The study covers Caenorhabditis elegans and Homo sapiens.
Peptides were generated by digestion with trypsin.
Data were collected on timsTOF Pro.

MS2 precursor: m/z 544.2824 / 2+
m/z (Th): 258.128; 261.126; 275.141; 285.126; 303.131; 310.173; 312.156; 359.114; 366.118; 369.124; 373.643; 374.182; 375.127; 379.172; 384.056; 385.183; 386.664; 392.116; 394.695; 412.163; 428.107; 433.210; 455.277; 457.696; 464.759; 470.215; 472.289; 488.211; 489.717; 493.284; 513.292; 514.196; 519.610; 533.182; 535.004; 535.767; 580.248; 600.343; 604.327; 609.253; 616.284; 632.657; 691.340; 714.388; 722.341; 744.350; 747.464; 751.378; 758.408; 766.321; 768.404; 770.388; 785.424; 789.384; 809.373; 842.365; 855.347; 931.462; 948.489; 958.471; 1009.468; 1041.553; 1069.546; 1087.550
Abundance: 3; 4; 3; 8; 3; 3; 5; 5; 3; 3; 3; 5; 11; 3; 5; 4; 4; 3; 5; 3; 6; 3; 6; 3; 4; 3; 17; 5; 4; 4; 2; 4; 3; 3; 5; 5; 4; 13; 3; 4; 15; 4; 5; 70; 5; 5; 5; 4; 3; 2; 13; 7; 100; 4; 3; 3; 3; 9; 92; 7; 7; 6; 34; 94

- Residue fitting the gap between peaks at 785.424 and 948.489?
  Measured gap 163.065 versus residue mass 163.063: a match to tyrosine (Y).

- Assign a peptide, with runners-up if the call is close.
  [Acetyl]-PYANQPTVR - confident, 99%

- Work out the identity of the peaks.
  a2	275.141
b2-H2O	285.126
b2	303.131
y4	472.289
b4	488.211
prec-NH3^2	535.767
y5	600.343
b5	616.284
y6	714.388
y7-NH3	768.404
y7	785.424
y8-NH3	931.462
y8	948.489
prec	1087.550

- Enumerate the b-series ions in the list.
  b2, b4 and b5.

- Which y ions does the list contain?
  y4, y5, y6, y7 and y8.